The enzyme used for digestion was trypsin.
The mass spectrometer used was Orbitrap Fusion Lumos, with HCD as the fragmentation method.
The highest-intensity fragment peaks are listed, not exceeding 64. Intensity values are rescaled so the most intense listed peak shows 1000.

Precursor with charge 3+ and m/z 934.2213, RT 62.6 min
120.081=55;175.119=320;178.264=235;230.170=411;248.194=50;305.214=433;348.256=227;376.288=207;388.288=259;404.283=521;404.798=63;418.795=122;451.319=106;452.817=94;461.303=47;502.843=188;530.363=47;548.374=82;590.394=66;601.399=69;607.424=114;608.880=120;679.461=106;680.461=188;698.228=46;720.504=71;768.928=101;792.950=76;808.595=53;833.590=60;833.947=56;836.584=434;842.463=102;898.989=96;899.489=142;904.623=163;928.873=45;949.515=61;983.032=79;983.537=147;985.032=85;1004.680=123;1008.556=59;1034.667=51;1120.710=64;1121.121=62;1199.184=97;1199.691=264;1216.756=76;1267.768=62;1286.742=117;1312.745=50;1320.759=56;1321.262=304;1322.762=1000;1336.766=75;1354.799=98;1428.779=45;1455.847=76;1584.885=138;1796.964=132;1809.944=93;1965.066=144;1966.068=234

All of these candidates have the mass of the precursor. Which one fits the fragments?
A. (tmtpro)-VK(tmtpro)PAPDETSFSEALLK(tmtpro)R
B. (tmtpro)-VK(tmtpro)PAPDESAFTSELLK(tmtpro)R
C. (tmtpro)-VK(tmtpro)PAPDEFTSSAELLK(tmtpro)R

Candidate A: (tmtpro)-VK(tmtpro)PAPDETSFSEALLK(tmtpro)R.

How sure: 99%
Explained peaks: 120.081 (Imm-F), 175.119 (y_1), 305.214 (cleaved tag), 376.288 (a_1), 404.283 (b_1), 418.795 (b_2²⁺), 452.817 (y_5²⁺), 502.843 (b_4²⁺), 530.363 (int(K(tmtpro)P)), 590.394 (y_2-NH3), 601.399 (int(K(tmtpro)PA)), 607.424 (y_2), 608.880 (b_6²⁺), 720.504 (y_3), 792.950 (y_11²⁺), 808.595 (a_2), 833.590 (y_4), 836.584 (b_2), 898.989 (y_13²⁺), 899.489 (y_13²⁺ M+1), 904.623 (y_5), 983.032 (y_15²⁺), 983.537 (y_15²⁺ M+1), 1004.680 (b_4), 1120.710 (y_7), 1199.184 (y_16²⁺), 1199.691 (y_16²⁺ M+1), 1216.756 (b_6), 1267.768 (y_8), 1354.799 (y_9), 1455.847 (y_10), 1584.885 (y_11), 1796.964 (y_13), 1965.066 (y_15), 1966.068 (y_15 M+1)